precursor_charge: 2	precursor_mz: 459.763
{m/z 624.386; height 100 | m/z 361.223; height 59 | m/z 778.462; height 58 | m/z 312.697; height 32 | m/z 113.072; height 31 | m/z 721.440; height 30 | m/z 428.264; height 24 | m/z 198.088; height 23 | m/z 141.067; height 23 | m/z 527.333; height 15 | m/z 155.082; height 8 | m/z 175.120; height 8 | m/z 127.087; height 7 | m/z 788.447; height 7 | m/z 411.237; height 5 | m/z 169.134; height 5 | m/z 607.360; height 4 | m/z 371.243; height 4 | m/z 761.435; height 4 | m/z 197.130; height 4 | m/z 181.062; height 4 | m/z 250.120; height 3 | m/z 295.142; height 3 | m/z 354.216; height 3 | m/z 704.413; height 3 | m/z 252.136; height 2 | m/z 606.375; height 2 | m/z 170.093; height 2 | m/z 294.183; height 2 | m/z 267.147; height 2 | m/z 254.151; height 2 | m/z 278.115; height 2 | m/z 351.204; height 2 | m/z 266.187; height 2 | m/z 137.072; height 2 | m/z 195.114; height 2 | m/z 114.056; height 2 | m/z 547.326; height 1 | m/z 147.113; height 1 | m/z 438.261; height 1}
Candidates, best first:
  [Carbamyl]-PGPPVGPVR | near certain
Molecular formula: C41H67N13O11
Precursor neutral mass: 917.511 Da
Assigned peaks:
y6	624.386
y7++	361.223
y8	778.462
y6++	312.697
a1	113.072
y7	721.440
y4	428.264
b2	198.088
b1	141.067
y5	527.333
internal GP	155.082
y1	175.120
internal GP-CO	127.087
y4-NH3	411.237
internal PV-CO	169.134
y6-NH3	607.360
y3	371.243
y8-NH3	761.435
internal PV	197.130
b3	295.142
y3-NH3	354.216
y7-NH3	704.413
internal GPP	252.136
a2	170.093
internal PPV	294.183
a3	267.147
internal PVG	254.151
internal GPPV	351.204
internal PP	195.114
internal PPVGPV	547.326

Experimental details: The sample derives from Homo sapiens. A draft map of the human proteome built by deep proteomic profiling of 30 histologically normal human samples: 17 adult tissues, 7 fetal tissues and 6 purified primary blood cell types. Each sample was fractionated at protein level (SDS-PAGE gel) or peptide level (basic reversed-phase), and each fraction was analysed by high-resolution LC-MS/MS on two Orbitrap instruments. Conditions of this sample: clinical group: histologically normal; time: adult; material: heart; extract: basic reversed-phase peptide fractionation; method: basic reversed-phase fractionation, LTQ Orbitrap Velos; fraction: 19. Proteins were cut into peptides with trypsin. Fragmented using HCD.